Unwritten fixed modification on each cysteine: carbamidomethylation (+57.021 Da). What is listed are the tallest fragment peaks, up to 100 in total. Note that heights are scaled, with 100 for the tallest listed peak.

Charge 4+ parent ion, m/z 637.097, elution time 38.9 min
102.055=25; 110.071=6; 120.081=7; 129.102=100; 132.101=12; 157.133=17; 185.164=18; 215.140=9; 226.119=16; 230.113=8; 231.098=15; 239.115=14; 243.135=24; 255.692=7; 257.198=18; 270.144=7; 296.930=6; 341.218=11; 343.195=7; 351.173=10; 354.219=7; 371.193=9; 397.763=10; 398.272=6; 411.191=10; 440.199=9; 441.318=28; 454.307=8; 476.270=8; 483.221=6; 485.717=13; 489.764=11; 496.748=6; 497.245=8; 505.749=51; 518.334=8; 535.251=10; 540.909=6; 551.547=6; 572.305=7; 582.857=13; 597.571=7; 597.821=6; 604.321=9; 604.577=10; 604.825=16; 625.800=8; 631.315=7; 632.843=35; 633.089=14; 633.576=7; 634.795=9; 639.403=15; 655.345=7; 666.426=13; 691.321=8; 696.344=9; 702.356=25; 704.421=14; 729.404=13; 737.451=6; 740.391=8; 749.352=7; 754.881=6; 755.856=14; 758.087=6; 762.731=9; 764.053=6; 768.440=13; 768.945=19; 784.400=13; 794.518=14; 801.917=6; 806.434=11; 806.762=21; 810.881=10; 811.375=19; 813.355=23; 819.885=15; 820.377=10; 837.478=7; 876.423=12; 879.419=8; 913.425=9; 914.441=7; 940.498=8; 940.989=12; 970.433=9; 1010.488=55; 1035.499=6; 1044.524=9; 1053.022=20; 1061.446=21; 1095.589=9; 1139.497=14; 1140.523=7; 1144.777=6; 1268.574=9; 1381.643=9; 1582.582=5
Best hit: KKALPQKIQELEEPEERHTEL
Match probability: 99%
Chemical formula: C111H185N31O37
Cleavages seen: 14 of 20
From protein: Cocaine esterase (CES2, O00748)
Residues: 539-559
Species: Homo sapiens
Precursor neutral mass: 2544.359 Da
Order not shown by the fragments: A3-L4, P5-Q6, R17-E20
Ions assigned: 102.055 -> immonium E, 110.071 -> immonium H, 129.102 -> b2++, 132.101 -> y1, 226.119 -> int. PQ, 231.098 -> int. TE, 239.115 -> int. HT, 243.135 -> y2-H2O, 257.198 -> b2, 371.193 -> int. IQE, 397.763 -> b7++, 441.318 -> b4, 454.307 -> b8++, 496.748 -> y8-H2O++, 497.245 -> y8-NH3++, 505.749 -> y8++, 518.334 -> b9++, 582.857 -> b10++, 632.843 -> precursor-NH3++++, 633.089 -> precursor-NH3++++ isotope, 634.795 -> y10++, 639.403 -> b11++, 655.345 -> y5, 666.426 -> b6, 691.321 -> y11++, 702.356 -> y17+++, 755.856 -> y12++, 768.440 -> b13++, 768.945 -> b13++ isotope, 784.400 -> y6, 794.518 -> b7, 806.434 -> y20+++, 806.762 -> y20+++ isotope, 810.881 -> y13-H2O++, 811.375 -> y13-NH3++, 819.885 -> y13++, 876.423 -> y14++, 913.425 -> y7, 1010.488 -> y8, 1044.524 -> y17-NH3++, 1053.022 -> y17++, 1268.574 -> y10, 1381.643 -> y11

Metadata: In terms of species, the sample is from Homo sapiens. The fragmentation method was HCD.